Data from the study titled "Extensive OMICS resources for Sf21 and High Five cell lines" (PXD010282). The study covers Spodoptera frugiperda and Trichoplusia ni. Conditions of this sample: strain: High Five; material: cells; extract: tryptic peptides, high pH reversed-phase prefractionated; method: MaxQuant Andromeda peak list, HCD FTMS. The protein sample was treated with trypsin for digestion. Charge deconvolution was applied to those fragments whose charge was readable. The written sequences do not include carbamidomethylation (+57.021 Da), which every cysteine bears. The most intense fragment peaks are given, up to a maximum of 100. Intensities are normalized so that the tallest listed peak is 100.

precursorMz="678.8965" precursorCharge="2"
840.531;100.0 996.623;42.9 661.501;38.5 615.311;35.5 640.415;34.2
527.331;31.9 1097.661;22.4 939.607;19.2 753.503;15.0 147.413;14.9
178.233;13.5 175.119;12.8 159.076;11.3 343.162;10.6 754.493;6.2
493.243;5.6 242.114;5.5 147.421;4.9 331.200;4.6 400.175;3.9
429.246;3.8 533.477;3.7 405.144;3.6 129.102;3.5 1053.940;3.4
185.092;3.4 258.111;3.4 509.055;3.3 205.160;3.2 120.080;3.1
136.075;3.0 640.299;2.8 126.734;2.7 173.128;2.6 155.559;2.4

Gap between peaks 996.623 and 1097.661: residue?
Difference 101.038, in line with threonine (T) (residue mass 101.048).

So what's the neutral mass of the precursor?
Take the m/z, subtract 1.00728, multiply what remains by 2, and you get 1355.778 Da.

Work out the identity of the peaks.
175.119 (y1), 527.331 (y5), 640.415 (y6), 753.503 (y7), 840.531 (y8), 939.607 (y9), 996.623 (y10), 1097.661 (y11), 159.076 (b2), 242.114 (b3-H2O), 343.162 (b4-H2O)

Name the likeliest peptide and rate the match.
SATTGVSILPVGVR (high)

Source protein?
tRNA (guanine(37)-N1)-methyltransferase (LOC113507110, A0A7E5X005, Trichoplusia ni), residues 14 to 27 (not unique: other genes encoding it, 1).